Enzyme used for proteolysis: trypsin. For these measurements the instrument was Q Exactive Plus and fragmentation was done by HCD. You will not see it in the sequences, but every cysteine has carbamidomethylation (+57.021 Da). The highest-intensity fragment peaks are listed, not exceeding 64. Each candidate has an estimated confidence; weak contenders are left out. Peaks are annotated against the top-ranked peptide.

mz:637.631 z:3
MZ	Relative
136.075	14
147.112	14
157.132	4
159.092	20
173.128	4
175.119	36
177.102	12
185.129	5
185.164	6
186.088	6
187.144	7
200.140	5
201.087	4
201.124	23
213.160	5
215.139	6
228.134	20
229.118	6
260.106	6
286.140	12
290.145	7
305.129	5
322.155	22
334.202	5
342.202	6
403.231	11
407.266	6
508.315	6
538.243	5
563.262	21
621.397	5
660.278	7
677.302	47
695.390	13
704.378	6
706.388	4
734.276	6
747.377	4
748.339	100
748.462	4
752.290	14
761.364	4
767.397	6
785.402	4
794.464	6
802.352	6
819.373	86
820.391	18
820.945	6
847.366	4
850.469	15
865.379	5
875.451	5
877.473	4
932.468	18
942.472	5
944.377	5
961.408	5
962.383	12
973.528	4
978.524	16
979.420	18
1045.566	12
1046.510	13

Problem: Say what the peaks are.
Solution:
175.12,y1 +R
290.15,y2 +D
403.23,y3 +L
563.26,y4 +C
677.30,y5 +N
748.34,y6 +A
819.37,y7 +A
932.47,y8 +L
1046.51,y9 +N
752.29,b6
865.38,b7 +L
979.42,b8 +N
660.28,y5-NH3
802.35,y7-NH3
734.28,b6-H2O
847.37,b7-H2O
961.41,b8-H2O
962.38,b8-NH3
322.16,a2
157.13,internal-LA-CO
185.13,internal-LA
186.09,internal-AN
187.14,internal-TL-CO
200.14,internal-LN-CO
201.12,internal-LD-CO
215.14,internal-TL
228.13,internal-LN
229.12,internal-LD
136.08,imm. Y
159.09,imm. W

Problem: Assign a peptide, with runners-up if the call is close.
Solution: WYEDGTLNLAANCLDR 99%